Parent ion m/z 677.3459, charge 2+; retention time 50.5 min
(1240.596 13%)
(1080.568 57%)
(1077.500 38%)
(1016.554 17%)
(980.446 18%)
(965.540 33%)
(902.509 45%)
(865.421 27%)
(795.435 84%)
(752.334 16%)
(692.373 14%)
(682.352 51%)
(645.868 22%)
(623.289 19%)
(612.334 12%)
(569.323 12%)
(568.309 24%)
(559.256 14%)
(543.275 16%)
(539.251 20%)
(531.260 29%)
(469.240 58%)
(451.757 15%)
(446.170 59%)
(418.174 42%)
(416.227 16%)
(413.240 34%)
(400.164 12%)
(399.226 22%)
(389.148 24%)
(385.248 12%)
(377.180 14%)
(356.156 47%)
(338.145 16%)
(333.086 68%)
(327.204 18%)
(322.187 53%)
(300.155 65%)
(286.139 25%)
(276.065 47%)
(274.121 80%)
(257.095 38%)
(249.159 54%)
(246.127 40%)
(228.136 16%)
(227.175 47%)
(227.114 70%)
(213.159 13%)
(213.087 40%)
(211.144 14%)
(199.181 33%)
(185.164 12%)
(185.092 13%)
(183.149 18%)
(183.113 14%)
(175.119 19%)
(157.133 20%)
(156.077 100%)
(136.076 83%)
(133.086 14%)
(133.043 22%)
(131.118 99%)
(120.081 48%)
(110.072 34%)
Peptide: IC[Carbamidomethyl]DGILNVLEAH (confident, 99%)
PTMs: carbamidomethylation on C2
Elemental formula: C58H96N16O19S
Monoisotopic mass: 1352.6758 Da
Matched intensity: 49%
Cleavages seen: 11 of 11
Measured neutral mass: 1352.677 Da
Fragment assignments:
156.077: y1
227.114: y2
356.156: y3
469.240: y4
568.309: y5
682.352: y6
795.435: y7
965.540: y9
1080.568: y10
1240.596: y11
274.121: b2
389.148: b3
446.170: b4
559.256: b5
338.145: y3-H2O
246.127: a2
418.174: a4
531.260: a5
286.139: internal DGI
327.204: internal LNV
333.086: internal C[Carbamidomethyl]DG
399.226: internal DGIL
413.240: internal VLEA
110.072: imm. H
133.043: imm. C(cam)

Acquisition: The sample material stems from Arabidopsis thaliana. Conditions of this sample: material: anthers; time: flower stage 12-15; genotype: wild type; extract: anti-FLAG immunoprecipitation. For digestion, trypsin was used. Precursors were fragmented using HCD; instrument: LTQ.